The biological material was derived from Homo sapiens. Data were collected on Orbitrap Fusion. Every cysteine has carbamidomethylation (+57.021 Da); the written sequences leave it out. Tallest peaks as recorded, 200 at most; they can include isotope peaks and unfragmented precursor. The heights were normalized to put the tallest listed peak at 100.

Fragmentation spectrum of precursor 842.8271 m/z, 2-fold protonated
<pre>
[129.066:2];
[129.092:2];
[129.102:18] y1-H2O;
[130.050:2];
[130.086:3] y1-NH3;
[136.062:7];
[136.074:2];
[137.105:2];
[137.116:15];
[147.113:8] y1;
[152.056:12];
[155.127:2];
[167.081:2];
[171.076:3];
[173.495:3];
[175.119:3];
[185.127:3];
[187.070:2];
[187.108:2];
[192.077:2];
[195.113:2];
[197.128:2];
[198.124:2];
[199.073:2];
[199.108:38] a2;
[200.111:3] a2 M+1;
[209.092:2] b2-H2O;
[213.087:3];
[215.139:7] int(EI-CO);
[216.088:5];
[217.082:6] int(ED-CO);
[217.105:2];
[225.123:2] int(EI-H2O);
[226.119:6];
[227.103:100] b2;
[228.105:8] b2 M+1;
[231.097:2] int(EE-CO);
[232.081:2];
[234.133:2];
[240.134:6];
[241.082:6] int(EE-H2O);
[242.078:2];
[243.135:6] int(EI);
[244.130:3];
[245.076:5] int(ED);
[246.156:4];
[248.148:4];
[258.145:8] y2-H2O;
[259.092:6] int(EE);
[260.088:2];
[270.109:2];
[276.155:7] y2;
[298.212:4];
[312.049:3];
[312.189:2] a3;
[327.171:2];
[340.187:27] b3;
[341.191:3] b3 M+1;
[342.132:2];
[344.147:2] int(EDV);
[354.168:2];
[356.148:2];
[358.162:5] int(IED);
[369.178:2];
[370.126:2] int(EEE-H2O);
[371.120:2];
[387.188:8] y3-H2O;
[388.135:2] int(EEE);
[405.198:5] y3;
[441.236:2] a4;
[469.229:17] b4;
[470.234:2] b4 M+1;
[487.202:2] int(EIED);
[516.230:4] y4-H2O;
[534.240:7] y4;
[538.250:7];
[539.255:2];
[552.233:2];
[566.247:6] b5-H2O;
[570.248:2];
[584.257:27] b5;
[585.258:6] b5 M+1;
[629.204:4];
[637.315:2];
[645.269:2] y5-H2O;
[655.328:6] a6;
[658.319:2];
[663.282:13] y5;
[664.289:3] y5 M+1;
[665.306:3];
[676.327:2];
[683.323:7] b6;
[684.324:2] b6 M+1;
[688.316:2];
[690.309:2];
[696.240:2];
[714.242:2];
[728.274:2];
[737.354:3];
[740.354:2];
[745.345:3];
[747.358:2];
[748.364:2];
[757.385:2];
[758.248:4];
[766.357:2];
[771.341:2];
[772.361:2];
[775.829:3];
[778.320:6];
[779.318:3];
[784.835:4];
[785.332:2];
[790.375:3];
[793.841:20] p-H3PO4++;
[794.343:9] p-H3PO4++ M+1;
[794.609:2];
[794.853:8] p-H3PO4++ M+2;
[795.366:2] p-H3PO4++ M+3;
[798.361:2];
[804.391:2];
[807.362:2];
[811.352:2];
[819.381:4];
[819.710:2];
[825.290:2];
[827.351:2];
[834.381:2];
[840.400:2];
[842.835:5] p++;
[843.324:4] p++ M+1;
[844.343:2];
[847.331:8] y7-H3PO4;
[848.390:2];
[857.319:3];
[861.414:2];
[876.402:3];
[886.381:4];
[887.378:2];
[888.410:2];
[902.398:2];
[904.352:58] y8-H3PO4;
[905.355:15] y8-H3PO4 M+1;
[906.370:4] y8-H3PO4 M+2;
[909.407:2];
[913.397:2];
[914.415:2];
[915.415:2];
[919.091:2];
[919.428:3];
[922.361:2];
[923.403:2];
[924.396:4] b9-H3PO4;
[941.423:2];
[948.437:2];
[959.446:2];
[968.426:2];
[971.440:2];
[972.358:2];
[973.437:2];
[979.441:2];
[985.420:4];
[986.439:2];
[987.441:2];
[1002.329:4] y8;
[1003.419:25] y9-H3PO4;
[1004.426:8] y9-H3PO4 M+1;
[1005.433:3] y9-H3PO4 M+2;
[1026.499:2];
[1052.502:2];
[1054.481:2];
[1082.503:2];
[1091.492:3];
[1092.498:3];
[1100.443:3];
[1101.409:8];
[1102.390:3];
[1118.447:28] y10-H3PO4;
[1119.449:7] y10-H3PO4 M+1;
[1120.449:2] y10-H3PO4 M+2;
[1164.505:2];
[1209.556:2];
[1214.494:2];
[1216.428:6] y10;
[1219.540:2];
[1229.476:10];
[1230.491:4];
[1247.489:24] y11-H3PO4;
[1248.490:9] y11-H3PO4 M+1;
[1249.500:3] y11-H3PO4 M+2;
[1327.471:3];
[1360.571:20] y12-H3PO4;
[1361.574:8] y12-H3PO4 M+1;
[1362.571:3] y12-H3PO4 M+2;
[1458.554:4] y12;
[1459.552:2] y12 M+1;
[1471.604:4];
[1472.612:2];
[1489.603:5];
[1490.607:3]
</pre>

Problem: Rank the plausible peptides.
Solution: PEIEDVGS[Phospho]DEEEEK (near certain)

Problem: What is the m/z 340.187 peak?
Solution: It is b3 at m/z 340.187: the first 3 residues (PEI), charge 1+.

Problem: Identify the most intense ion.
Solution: The m/z 227.103 peak is b2, meaning the first 2 residues (PE), charge 1+.

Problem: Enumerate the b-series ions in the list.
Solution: b2, b3, b4, b5 and b6.